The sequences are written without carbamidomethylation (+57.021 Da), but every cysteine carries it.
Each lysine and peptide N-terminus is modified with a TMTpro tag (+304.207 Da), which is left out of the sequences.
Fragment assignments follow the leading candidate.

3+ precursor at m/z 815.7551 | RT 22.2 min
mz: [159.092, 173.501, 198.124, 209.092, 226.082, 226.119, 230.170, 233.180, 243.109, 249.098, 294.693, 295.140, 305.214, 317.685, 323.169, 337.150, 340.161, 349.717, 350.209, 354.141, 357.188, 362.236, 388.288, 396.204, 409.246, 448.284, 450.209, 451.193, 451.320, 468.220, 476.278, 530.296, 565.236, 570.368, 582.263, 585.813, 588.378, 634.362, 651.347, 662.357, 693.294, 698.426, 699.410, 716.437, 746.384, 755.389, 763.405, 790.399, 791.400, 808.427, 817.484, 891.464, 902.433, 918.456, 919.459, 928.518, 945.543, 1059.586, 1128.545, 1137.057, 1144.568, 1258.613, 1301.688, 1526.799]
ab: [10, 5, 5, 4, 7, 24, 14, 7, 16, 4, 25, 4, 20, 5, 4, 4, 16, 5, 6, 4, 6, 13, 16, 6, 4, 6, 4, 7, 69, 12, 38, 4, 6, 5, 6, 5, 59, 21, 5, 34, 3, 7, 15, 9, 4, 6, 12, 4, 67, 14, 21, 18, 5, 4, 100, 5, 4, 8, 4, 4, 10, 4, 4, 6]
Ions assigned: 451.320 is y1 +K, 588.378 is y2 +H, 294.693 is y2(2+), 716.437 is y3 +Q, 817.484 is y4 +T, 409.246 is y4(2+), 945.543 is y5 +Q, 1059.586 is y6 +N, 530.296 is y6(2+), 1301.688 is y8 +NQ, 651.347 is y8(2+), 1526.799 is y10 +PQ, 362.236 is b1 +G, 476.278 is b2 +N, 662.357 is b3 +W, 791.400 is b4 +E, 919.459 is b5 +Q, 1144.568 is b7 +PQ, 1258.613 is b8 +N, 570.368 is y2-H2O, 698.426 is y3-H2O, 699.410 is y3-NH3, 350.209 is y3-NH3(2+), 928.518 is y5-NH3, 585.813 is y7-NH3(2+), 755.389 is y10-NH3(2+), 902.433 is b5-NH3, 448.284 is a2, 634.362 is a3, 763.405 is a4, 891.464 is a5, 198.124 is internal QP-CO, 226.119 is internal QP, 243.109 is internal QN, 340.161 is internal PQN, 468.220 is internal QPQN, 582.263 is internal PQNQN, 159.092 is imm W, 305.214 is whole tag
Possible peptides:
  GNWEQPQNQNQTQHK (confident, 99%)
Monoisotopic mass: 2444.2442 Da
Precursor error: -0.3 ppm
Share of listed intensity explained: 83%
Bonds covered: 13 of 14
Protein: Ubiquitin associated protein 2-like (Ubap2l, A0A8I5ZUK2)
Location: 12-26
Neutral mass: 2444.243 Da

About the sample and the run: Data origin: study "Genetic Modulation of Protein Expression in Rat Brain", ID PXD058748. The sample is from Rattus norvegicus. Proteolytic enzyme: trypsin. Fragmentation was carried out by HCD, with Orbitrap Fusion as the instrument.